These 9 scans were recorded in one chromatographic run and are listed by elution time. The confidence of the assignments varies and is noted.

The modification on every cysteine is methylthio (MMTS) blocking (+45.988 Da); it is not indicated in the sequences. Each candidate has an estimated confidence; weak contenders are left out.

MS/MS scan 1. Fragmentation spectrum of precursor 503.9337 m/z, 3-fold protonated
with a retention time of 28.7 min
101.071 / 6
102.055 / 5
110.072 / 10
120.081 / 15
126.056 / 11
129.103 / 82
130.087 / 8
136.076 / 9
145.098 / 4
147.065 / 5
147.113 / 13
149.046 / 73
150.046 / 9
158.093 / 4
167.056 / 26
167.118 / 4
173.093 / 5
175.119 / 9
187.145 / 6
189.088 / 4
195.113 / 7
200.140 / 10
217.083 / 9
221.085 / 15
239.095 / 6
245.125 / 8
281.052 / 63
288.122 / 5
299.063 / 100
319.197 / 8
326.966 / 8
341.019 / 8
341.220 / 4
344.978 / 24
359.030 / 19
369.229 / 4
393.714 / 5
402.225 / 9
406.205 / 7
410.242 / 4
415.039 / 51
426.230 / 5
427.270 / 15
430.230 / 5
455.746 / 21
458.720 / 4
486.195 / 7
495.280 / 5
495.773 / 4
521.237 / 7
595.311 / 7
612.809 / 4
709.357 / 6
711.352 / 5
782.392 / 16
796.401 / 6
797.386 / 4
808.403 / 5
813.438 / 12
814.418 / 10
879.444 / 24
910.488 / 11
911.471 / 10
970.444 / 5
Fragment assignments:
- y1+ +K, 147.113
- y3+ +AT, 319.197
- y5+ +FE, 595.311
- y6+ +N, 709.357
- y9+ +SSS, 970.444
- b2+ +KA, 200.140
- b4+ +NL, 427.270
- y1-H2O+, 129.103
- y1-NH3+, 130.087
- y4-H2O+, 430.230
- b4-NH3+, 410.242
- imm. E, 102.055
- imm. F, 120.081
Candidates:
  KANLLSSSNFEATK	0.90
Chemical formula: C65H108N18O23 | Protein's organism: Saccharomyces cerevisiae | Precursor neutral mass: 1508.779 Da | Termini: one end was not made by the enzyme | Residues whose order the peaks leave open: K1-A2, N3-L4, F10-E11, A12-T13

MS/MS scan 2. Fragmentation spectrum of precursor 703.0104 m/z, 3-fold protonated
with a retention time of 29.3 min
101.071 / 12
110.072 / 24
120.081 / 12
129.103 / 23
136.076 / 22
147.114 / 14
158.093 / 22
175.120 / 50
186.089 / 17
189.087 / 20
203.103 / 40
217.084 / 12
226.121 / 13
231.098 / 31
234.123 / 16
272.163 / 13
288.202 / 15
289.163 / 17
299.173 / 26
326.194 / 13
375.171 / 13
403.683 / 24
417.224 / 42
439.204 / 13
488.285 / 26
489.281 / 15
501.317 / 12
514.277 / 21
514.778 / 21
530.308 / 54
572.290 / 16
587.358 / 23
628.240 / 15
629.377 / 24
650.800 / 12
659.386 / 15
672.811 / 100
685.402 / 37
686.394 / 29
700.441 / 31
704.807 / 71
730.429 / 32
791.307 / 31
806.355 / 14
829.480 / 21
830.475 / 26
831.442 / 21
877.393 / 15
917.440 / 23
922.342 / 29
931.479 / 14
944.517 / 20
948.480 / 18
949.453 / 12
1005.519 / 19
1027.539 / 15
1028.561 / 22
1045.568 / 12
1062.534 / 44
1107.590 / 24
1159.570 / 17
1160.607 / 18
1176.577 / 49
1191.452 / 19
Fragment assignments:
- y1+ +R, 175.120
- y2+ +I, 288.202
- y4+ +AE, 488.285
- y5+ +V, 587.358
- y6+ +L, 700.441
- y7+ +E, 829.480
- b7++, 375.171
- b8+ +G, 806.355
- b8++, 403.683
- b9+ +A, 877.393
- b9++, 439.204
- y1-NH3+, 158.093
- y9-NH3+, 1027.539
- y9-NH3++, 514.277
- imm. Q, 101.071
- imm. H, 110.072
- y9-NH3++ isotope, 514.778
Candidates:
  HHTSTNAGAADSQELVAEIR	0.90
Chemical formula: C86H139N29O33 | Protein's organism: Saccharomyces cerevisiae | Precursor neutral mass: 2106.009 Da | Termini: one end was not made by the enzyme | Residues whose order the peaks leave open: H1-A7, A10-Q13, A17-E18

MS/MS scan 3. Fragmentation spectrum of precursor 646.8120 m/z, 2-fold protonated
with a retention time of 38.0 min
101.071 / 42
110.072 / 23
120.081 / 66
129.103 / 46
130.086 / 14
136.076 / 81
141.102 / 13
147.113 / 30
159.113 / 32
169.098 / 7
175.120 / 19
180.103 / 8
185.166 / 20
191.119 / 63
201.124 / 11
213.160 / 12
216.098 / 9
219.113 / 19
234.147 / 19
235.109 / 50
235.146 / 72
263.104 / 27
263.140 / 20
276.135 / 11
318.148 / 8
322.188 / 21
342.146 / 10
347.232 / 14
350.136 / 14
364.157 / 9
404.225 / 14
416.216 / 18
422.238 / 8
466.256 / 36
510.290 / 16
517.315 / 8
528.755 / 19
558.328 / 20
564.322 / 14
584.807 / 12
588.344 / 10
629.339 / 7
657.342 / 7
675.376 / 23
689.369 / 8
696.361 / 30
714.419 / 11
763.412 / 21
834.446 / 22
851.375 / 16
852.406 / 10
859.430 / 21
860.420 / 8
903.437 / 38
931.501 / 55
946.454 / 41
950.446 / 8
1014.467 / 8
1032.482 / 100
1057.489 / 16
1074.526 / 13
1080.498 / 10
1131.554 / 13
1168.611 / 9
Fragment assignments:
- y1+ +K, 147.113
- y2+ +S, 234.147
- y3+ +I, 347.232
- y4+ +Y, 510.290
- y6+ +GE, 696.361
- y7+ +Y, 859.430
- y8+ +S, 946.454
- y9+ +Q, 1074.526
- b2+ +AF, 219.113
- y1-H2O+, 129.103
- y1-NH3+, 130.086
- y9-NH3+, 1057.489
- y9-H2O++, 528.755
- a2+, 191.119
- internal YGE, 350.136
- imm. Q, 101.071
- imm. F, 120.081
- imm. Y, 136.076
Candidates:
  AFQSYGEYISK	0.99
Chemical formula: C60H85N13O19 | Protein's organism: Saccharomyces cerevisiae | Precursor neutral mass: 1291.609 Da | Termini: one end was not made by the enzyme | Residues whose order the peaks leave open: A1-F2, G6-E7

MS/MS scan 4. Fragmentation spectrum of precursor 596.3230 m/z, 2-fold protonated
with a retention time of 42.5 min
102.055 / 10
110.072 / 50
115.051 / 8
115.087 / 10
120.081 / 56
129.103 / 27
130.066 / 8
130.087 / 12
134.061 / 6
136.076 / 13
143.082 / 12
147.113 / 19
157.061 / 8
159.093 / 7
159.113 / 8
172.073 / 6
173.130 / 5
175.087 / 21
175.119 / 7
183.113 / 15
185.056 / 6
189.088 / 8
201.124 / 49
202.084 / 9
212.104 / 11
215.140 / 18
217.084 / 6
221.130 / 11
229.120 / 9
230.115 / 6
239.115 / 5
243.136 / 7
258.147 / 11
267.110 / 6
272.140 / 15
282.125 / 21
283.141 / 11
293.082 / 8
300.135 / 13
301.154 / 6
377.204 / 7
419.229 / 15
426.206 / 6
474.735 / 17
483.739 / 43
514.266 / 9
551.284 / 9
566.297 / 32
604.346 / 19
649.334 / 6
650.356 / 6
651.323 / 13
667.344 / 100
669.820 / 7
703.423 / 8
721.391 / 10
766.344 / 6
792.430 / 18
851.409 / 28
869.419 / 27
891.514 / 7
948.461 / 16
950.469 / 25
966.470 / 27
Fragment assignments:
- y1+ +K, 147.113
- y4+ +FEQ, 551.284
- y5+ +V, 650.356
- y6+ +A, 721.391
- y7+ +A, 792.430
- b2+ +AA, 143.082
- b3+ +S, 230.115
- b4+ +A, 301.154
- y1-H2O+, 129.103
- y1-NH3+, 130.087
- y2-NH3+, 258.147
- b3-H2O+, 212.104
- b4-H2O+, 283.141
- a2+, 115.087
- imm. E, 102.055
- imm. F, 120.081
Candidates:
  AASAVAAVFEQK	0.99
Chemical formula: C53H86N14O17 | Protein's organism: Saccharomyces cerevisiae | Precursor neutral mass: 1190.631 Da | Termini: one end was not made by the enzyme | Residues whose order the peaks leave open: F9-Q11

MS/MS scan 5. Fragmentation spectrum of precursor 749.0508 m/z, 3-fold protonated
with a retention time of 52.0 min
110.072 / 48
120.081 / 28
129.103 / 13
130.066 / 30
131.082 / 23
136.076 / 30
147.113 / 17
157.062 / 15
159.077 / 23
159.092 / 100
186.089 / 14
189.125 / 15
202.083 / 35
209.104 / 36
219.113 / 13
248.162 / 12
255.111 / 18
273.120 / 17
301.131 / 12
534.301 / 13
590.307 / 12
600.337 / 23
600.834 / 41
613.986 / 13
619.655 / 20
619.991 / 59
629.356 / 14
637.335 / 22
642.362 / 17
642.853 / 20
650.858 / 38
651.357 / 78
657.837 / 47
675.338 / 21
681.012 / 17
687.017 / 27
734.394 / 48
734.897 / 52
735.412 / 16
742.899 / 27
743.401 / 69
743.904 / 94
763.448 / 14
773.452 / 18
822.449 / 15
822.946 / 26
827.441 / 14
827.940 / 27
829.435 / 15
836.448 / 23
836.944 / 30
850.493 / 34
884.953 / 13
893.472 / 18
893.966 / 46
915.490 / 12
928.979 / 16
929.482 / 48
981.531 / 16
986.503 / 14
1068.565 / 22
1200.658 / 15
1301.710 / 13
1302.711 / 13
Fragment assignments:
- y2+ +AV, 189.125
- b2+ +HA, 209.104
- b7+, 773.452
- b11++, 600.337
- b12++ +T, 650.858
- b14++ +PS, 742.899
- b6-H2O+, 642.362
- b10-NH3++, 534.301
- b14-NH3++, 734.394
- b15-NH3++, 827.441
- internal ANS-H2O, 255.111
- internal ANS, 273.120
- imm. H, 110.072
- imm. W, 159.092
- b14-NH3++ isotope, 734.897
- b15-NH3++ isotope, 827.940
Candidates:
  HATRPPLPTLDTPSWNANSAV	0.80
Precursor neutral mass: 2244.131 Da

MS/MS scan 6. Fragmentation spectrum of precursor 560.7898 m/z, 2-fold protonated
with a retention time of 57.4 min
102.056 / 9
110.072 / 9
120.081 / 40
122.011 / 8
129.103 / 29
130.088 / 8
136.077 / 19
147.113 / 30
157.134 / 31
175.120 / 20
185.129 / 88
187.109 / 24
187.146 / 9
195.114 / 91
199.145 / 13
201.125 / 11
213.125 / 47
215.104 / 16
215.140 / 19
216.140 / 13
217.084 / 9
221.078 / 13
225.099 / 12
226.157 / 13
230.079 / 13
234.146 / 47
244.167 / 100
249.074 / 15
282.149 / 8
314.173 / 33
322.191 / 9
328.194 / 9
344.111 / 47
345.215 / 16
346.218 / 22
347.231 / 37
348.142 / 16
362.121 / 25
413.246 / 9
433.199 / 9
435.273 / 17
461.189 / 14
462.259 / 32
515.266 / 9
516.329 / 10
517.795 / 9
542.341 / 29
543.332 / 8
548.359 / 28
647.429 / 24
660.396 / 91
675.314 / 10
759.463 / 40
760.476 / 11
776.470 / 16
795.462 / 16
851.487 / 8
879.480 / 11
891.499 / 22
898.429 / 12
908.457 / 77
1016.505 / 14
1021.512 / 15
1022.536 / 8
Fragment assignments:
- y1+ +R, 175.120
- y2+ +F, 322.191
- y3+ +L, 435.273
- y4+ +I, 548.359
- y5+ +V, 647.429
- y6+ +E, 776.470
- y7+ +D, 891.499
- b2+ +ND, 230.079
- imm. E, 102.056
- imm. F, 120.081
Candidates:
  NDDEVILFR	0.90
Chemical formula: C49H77N13O17 | Protein's organism: Saccharomyces cerevisiae | Precursor neutral mass: 1119.565 Da | Termini: one end was not made by the enzyme | Residues whose order the peaks leave open: N1-D2

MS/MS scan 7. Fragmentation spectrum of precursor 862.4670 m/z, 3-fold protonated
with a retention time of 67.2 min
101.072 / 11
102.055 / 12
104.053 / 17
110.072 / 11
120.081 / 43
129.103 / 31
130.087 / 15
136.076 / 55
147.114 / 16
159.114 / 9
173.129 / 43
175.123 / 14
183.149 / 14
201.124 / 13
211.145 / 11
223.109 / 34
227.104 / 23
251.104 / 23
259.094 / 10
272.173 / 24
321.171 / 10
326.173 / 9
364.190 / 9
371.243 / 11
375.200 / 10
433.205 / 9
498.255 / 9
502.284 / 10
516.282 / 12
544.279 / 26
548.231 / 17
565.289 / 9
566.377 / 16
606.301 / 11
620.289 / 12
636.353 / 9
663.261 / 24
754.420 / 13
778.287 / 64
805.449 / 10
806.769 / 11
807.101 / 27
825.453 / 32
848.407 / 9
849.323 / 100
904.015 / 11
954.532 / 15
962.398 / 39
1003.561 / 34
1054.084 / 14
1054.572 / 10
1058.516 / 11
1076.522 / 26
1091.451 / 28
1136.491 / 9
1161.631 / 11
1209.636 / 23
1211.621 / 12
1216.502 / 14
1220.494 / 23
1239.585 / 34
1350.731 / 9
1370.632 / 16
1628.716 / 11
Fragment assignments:
- y1+ +K, 147.114
- y3+ +NN, 375.200
- y9+, 1003.561
- y9++, 502.284
- b2+ +TV, 201.124
- y1-H2O+, 129.103
- y1-NH3+, 130.087
- a2+, 173.129
- internal PTGLF, 516.282
- imm. Q, 101.072
- imm. E, 102.055
- imm. F, 120.081
- imm. Y, 136.076
Candidates:
  TVPIKLPNGLEYEQPTGLFINNK	0.55
Precursor neutral mass: 2584.379 Da

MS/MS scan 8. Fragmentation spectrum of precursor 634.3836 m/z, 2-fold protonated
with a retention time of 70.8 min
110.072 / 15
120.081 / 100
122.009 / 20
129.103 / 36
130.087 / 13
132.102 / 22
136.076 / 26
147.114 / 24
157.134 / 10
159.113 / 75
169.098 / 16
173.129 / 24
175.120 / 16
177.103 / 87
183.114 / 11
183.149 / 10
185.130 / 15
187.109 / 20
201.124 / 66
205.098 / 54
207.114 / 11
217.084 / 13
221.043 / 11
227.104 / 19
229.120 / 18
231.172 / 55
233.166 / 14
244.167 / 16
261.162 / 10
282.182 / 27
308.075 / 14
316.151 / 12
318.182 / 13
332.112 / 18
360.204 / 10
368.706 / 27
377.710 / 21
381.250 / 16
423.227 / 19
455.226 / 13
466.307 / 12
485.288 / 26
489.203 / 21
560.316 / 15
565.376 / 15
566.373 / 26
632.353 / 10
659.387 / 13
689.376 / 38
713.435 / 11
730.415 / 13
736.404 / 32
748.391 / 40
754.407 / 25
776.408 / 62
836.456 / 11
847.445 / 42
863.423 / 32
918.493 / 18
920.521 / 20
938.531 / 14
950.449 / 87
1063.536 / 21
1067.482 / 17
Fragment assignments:
- y1+ +L, 132.102
- y2+ +V, 231.172
- b2+ +IA, 185.130
- b3+ +P, 282.182
- b5+ +AL, 466.307
- b6+ +V, 565.376
- b10+, 938.531
- b10-H2O+, 920.521
- a2+, 157.134
Candidates:
  IAPALVTGNTVVL	0.90
Chemical formula: C58H102N14O17 | Protein's organism: Saccharomyces cerevisiae | Precursor neutral mass: 1266.753 Da | Termini: one end was not made by the enzyme | Residues whose order the peaks leave open: I1-A2, A4-L5, T7-T10

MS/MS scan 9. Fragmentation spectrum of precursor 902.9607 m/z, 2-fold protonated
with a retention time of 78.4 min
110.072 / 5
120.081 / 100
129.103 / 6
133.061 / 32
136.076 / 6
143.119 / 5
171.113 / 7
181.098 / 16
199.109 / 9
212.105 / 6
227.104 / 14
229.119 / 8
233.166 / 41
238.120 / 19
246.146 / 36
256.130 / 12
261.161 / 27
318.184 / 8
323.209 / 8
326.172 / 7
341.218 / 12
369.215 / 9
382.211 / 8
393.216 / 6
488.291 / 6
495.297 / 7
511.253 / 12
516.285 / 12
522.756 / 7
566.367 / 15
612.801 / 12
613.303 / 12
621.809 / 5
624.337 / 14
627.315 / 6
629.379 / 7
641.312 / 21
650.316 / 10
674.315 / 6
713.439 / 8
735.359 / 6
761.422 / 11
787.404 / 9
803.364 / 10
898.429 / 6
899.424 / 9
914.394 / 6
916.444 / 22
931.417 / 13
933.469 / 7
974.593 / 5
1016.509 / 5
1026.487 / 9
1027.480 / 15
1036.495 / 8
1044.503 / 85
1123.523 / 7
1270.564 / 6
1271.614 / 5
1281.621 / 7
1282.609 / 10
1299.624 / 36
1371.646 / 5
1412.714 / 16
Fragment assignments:
- y1+ +N, 133.061
- y2+ +I, 246.146
- y3+ +F, 393.216
- y7+, 761.422
- b4+, 382.211
- b5+ +L, 495.297
- b6+ +E, 624.337
- b7+ +Y, 787.404
- b8+ +E, 916.444
- b9+ +Q, 1044.503
- b12+ +PTG, 1299.624
- b13+ +L, 1412.714
- y2-NH3+, 229.119
- y4-H2O+, 488.291
- b8-H2O+, 898.429
- b8-NH3+, 899.424
- b9-H2O+, 1026.487
- b9-NH3+, 1027.480
- b12-H2O+, 1281.621
- b12-NH3+, 1282.609
- a9+, 1016.509
- internal GL-CO, 143.119
- internal GL, 171.113
- internal PT-H2O, 181.098
- internal PT, 199.109
- internal PN, 212.105
- internal LF-CO, 233.166
- internal PTG-H2O, 238.120
- internal PTG, 256.130
- internal LF, 261.161
- internal GLF, 318.184
- internal PTGL, 369.215
- internal PNGLE, 511.253
- internal PTGLF, 516.285
- internal PNGLEY, 674.315
- imm. F, 120.081
- imm. Y, 136.076
Candidates:
  LPNGLEYEQPTGLFIN	0.98
Chemical formula: C83H125N19O26 | Protein's organism: Saccharomyces cerevisiae | Precursor neutral mass: 1803.907 Da | Termini: one end was not made by the enzyme | Residues whose order the peaks leave open: L1-G4, P10-G12

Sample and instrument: The sample under study is from Saccharomyces cerevisiae. Sample conditions: material: mitochondria; method: Orbitrap Exploris 480, DDA positive mode. Digestion enzyme: trypsin.